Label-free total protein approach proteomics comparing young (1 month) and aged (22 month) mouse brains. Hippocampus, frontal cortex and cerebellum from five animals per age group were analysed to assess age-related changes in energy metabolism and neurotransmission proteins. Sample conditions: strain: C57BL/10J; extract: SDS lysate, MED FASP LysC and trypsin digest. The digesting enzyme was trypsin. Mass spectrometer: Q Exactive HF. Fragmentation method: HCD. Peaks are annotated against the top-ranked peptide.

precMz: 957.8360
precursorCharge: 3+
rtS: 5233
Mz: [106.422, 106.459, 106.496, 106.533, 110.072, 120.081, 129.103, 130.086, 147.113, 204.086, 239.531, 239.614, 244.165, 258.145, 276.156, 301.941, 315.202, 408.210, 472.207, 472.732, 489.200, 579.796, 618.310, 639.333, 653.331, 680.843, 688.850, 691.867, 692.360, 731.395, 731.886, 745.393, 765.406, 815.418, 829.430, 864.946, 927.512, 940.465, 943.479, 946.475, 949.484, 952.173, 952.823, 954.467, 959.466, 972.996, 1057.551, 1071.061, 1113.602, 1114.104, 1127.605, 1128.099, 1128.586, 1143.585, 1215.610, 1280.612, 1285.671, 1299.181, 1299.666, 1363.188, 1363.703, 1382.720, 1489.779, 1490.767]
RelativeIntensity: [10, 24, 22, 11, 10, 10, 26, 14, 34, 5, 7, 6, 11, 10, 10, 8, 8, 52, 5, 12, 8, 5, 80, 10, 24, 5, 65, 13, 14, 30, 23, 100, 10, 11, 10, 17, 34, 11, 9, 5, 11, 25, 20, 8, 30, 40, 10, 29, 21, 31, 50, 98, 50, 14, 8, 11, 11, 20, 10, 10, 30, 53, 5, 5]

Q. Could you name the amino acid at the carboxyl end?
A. Lysine (K).

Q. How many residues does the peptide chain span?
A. Peptide length = 28 residues.

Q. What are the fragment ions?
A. 147.113 y1, 276.156 y2, 618.310 y6, 731.395 y7, 927.512 y9, 1143.585 y11, 1285.671 y13, 1382.720 y14, 691.867 y14^2, 815.418 b8, 408.210 b8^2, 472.732 b9^2, 579.796 b11^2, 653.331 b12^2, 688.850 b13^2, 1489.779 b14, 745.393 b14^2, 829.430 b16^2, 864.946 b17^2, 972.996 b19^2, 1071.061 b21^2, 1127.605 b22^2, 1363.188 b27^2, 129.103 y1-18, 130.086 y1-17, 258.145 y2-18, 952.173 precursor-17^3, 472.207 internal PSSAE, 120.081 immonium F, 1128.099 b22^2 M+1

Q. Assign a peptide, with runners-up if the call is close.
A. RRGSGSVDETLFALPAASEPVIPSSAEK (99%)

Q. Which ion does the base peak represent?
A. Peak at m/z 745.393, assigned b14^2: the first 14 residues (RRGSGSVDETLFAL), charge 2+.

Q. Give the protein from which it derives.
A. Reticulon-4 (Rtn4, Q99P72), residues 162 to 189.

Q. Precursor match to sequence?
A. Theoretical m/z = 957.8331, thus error = +3.1 ppm.